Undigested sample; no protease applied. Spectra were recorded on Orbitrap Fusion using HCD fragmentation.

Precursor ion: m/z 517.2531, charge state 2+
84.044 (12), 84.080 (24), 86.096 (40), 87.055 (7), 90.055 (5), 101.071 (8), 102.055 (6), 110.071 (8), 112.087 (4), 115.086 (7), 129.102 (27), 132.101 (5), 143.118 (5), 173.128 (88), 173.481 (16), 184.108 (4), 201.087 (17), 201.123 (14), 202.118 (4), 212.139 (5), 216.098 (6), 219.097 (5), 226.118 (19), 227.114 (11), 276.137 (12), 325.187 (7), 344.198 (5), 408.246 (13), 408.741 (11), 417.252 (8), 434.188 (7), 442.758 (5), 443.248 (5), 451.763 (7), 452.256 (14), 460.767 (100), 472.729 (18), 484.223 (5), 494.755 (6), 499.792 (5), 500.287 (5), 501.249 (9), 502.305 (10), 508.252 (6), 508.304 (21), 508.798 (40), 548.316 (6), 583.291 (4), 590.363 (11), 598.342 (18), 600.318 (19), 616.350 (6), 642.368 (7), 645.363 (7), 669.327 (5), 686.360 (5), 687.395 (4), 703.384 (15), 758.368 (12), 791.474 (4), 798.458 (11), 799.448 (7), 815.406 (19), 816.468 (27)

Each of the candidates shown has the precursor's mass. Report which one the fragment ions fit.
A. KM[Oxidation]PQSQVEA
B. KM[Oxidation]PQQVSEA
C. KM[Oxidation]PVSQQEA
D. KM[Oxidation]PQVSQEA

KM[Oxidation]PQVSQEA, candidate D. Matched b and y ion counts: 7 for A, 7 for B, 6 for C and 9 for D.

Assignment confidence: confident, 99%
Fragment annotation: 84.044 is Imm-E-H2O, 84.080 is Imm-K-NH3, 90.055 is y1, 101.071 is Imm-Q, 102.055 is Imm-E, 201.087 is y2-H2O, 212.139 is b2-CH4SO, 219.097 is y2, 276.137 is b2, 434.188 is y4, 472.729 is b8²⁺, 484.223 is b4-NH3, 501.249 is b4, 508.252 is parent-H2O²⁺, 583.291 is b5-NH3, 600.318 is b5, 758.368 is y7, 815.406 is b7